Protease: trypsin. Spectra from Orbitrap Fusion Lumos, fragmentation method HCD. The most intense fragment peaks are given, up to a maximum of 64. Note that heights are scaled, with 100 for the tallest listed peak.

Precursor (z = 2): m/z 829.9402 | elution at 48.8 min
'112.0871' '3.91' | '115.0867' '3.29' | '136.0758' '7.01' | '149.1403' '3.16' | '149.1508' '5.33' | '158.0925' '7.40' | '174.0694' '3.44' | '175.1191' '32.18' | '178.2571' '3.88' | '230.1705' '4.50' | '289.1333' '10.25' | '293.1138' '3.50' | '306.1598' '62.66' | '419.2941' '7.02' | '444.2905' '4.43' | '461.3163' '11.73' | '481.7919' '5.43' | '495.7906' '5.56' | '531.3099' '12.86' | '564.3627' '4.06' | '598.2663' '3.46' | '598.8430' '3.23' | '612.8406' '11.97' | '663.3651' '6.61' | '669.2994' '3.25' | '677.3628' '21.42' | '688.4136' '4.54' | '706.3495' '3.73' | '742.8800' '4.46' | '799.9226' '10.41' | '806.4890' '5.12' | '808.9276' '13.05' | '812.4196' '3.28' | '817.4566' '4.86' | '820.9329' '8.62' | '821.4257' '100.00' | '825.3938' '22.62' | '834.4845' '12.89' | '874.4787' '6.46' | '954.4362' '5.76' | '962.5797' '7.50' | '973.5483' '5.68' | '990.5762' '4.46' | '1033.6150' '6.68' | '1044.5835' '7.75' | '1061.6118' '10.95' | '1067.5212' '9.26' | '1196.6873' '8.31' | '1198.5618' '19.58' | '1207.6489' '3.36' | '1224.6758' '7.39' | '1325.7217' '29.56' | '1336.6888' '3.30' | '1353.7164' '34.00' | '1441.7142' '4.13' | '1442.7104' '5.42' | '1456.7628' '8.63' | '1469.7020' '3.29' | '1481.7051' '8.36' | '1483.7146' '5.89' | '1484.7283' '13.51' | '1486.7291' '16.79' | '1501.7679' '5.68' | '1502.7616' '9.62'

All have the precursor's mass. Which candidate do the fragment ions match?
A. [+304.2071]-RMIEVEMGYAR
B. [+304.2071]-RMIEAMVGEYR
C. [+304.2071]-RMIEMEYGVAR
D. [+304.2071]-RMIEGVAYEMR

Option D, [+304.2071]-RMIEGVAYEMR. Matched b and y ion counts: 9 for A, 9 for B, 9 for C and 19 for D.

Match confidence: almost certain
Ion assignments:
mz,ion
175.12,y1
306.16,y2
598.27,y4
669.30,y5
825.39,y7
954.44,y8
1067.52,y9
1198.56,y10
461.32,b1
834.48,b4
990.58,b6
495.79,b6++
1061.61,b7
531.31,b7++
1224.68,b8
612.84,b8++
1353.72,b9
677.36,b9++
742.88,b10++
158.09,y1-NH3
289.13,y2-NH3
688.41,b3-NH3
817.46,b4-NH3
874.48,b5-NH3
973.55,b6-NH3
1044.58,b7-NH3
1207.65,b8-NH3
1336.69,b9-NH3
564.36,a2
806.49,a4
962.58,a6
1033.62,a7
1196.69,a8
1325.72,a9
820.93,precursor-H2O++
821.43,precursor-NH3++
293.11,int YE
112.09,imm(R-NH3)
136.08,imm(Y)